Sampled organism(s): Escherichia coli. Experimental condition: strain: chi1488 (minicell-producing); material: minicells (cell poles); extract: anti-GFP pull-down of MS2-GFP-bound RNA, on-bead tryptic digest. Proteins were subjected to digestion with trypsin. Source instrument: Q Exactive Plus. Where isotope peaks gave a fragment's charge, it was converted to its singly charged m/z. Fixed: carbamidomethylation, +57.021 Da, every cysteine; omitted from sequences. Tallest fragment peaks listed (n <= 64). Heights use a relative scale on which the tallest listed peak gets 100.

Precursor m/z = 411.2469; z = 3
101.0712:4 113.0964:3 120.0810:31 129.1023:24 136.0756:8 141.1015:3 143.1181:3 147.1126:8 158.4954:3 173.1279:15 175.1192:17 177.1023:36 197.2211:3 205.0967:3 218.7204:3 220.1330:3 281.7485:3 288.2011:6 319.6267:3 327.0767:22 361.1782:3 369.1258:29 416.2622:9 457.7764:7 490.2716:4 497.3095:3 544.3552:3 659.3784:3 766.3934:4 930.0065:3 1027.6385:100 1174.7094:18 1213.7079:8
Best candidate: GFIRVDKQLR [99%]
Modifications: none; Elemental formula: C55H94N18O14; Theoretical neutral mass: 1230.7197 Da; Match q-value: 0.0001; Protein match: Dihydrolipoyl dehydrogenase (lpdA, P0A9P2)
Peak annotations:
101.0712 4 imm. Q
113.0964 3 none
120.0810 31 imm. F
129.1023 24 none
136.0756 8 none
141.1015 3 none
143.1181 3 none
147.1126 8 none
158.4954 3 none
173.1279 15 none
175.1192 17 y_1
177.1023 36 a_2
197.2211 3 none
205.0967 3 b_2
218.7204 3 none
220.1330 3 none
281.7485 3 none
288.2011 6 y_2
319.6267 3 none
327.0767 22 none
361.1782 3 none
369.1258 29 none
416.2622 9 y_3
457.7764 7 y_7(2+)
490.2716 4 none
497.3095 3 none
544.3552 3 y_4
659.3784 3 y_5
766.3934 4 none
930.0065 3 none
1027.6385 100 y_8
1174.7094 18 y_9
1213.7079 8 none